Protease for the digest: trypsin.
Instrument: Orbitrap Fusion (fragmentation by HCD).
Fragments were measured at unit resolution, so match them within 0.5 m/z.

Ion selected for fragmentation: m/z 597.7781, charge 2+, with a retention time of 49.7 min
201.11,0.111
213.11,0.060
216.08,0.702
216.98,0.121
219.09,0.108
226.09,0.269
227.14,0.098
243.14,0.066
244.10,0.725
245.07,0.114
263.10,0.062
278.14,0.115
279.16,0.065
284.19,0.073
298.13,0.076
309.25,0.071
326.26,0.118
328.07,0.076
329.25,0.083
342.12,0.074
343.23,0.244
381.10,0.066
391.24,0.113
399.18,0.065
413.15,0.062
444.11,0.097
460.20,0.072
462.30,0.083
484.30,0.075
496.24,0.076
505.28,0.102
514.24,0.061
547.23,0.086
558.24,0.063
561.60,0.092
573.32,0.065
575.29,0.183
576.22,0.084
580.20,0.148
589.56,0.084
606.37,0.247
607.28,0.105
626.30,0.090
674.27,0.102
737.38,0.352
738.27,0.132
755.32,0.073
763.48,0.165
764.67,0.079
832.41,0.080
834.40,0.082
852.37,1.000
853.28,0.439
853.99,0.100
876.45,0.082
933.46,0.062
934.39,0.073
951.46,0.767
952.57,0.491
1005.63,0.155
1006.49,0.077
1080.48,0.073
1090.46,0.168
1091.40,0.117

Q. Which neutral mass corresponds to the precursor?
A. 1193.542 Da, the result of (m/z minus 1.00728) times 2.

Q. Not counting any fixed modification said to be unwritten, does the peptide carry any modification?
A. Modifications to report: none.

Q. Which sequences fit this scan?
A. NEVDMTNLMK
Chance of being right: 99%

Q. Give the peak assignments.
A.
216.08: a2
226.09: b2-H2O
244.10: b2
278.14: y2
326.26: b3-NH3
343.23: b3
391.24: y3
505.28: y4
606.37: y5
607.28: y5 13C
737.38: y6
738.27: y6 13C
834.40: y7-H2O
852.37: y7
853.28: y7 13C
933.46: y8-H2O
934.39: y8-NH3
951.46: y8
952.57: y8 13C
1080.48: y9

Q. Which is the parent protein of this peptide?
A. Dihydrolipoyllysine-residue succinyltransferase component of 2-oxoglutarate dehydrogenase complex 1, mitochondrial (At5g55070, Q9FLQ4), residues 265 to 274; it is shared, with other genes numbering 6.

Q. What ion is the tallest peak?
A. The peak at m/z 852.37 is assigned to y7, which represents the last 7 residues (DMTNLMK), charge 1+.

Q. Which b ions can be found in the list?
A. b2 and b3.

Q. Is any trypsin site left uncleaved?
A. Missed sites: 0.